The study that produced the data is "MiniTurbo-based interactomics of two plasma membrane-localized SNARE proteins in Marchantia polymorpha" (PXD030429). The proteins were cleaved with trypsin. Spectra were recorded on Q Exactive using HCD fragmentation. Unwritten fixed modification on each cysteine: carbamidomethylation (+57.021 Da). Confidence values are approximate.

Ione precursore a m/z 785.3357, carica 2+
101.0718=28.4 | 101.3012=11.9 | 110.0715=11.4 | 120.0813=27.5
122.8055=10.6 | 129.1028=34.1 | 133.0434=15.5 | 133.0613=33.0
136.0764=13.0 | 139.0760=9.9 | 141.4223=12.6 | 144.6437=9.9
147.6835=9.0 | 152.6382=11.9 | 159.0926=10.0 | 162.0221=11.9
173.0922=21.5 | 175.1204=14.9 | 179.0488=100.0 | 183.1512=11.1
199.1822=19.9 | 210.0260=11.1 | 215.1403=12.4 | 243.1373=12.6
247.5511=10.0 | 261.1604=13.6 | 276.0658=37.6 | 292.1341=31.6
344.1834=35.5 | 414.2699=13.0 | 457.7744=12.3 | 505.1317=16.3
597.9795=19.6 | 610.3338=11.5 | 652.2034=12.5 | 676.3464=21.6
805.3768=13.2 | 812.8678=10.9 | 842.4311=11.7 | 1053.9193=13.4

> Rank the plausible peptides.
DCNDFLEKQQLC (prob. 0.99)

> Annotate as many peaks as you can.
m/z 101.07: Imm-Q
m/z 120.08: Imm-F
m/z 133.04: Imm-C(cam)
m/z 179.05: y1
m/z 276.07: b2
m/z 292.13: y2
m/z 505.13: b4
m/z 652.20: b5
m/z 676.35: y5